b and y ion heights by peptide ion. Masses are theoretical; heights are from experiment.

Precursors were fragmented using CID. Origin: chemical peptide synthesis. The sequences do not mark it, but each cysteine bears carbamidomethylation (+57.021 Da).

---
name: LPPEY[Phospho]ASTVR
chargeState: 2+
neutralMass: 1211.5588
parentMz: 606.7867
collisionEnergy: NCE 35
mz_array: [211.144,375.235,437.239,462.267,501.718,533.304,550.245,680.269,751.306,776.334,905.376,1002.429,1038.454]
intensity_array: [8.00,1.00,1.00,2.00,58.01,3.00,100.00,8.00,1.00,3.00,1.00,72.02,1.00]
ion: ["b2","y3","b4","y4","y8 2+","y5","y9 2+","b5","b6","y6","y7","y8","b9"]

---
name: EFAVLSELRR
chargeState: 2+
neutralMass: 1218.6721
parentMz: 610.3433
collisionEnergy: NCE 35
mz_array: [175.119,277.118,330.693,331.220,348.155,387.235,436.769,444.304,447.224,472.288,545.822,560.308,573.347,660.379,773.463,872.531,1045.568]
intensity_array: [6.98,6.98,16.28,4.65,13.95,2.33,6.98,18.60,6.98,11.63,100.00,2.33,2.33,11.63,13.95,4.65,34.89]
ion: ["y1","b2","y5 2+","y2","b3","y6 2+","y7 2+","y3","b4","y8 2+","y9 2+","b5","y4","y5","y6","y7","b9"]

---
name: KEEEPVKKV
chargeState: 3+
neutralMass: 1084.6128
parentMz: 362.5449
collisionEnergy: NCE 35
mz_array: [285.702,350.224,356.679,479.266,484.774,516.230]
intensity_array: [10.00,4.00,100.00,10.00,9.00,2.00]
ion: ["y5 2+","y6 2+","b6 2+","y8 2+","b8 2+","b4"]

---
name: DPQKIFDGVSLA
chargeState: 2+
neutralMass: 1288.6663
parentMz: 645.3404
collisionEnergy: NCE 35
mz_array: [203.139,290.171,341.146,446.261,451.224,469.241,500.759,539.301,544.275,561.288,582.325,587.827,600.817,708.356,729.393,821.440,844.420,901.441,949.535,1000.510,1077.594,1087.542]
intensity_array: [4.00,21.00,2.00,6.00,1.00,16.00,7.00,18.99,27.00,17.00,24.00,15.00,30.00,17.00,28.00,11.00,22.00,3.00,8.00,100.00,5.00,27.00]
ion: ["y2","y3","b3","y5","b8 2+","b4","b9 2+","y10 2+","b10 2+","y6","b5","y11 2+","b11 2+","y7","b6","y8","b7","b8","y9","b9","y10","b10"]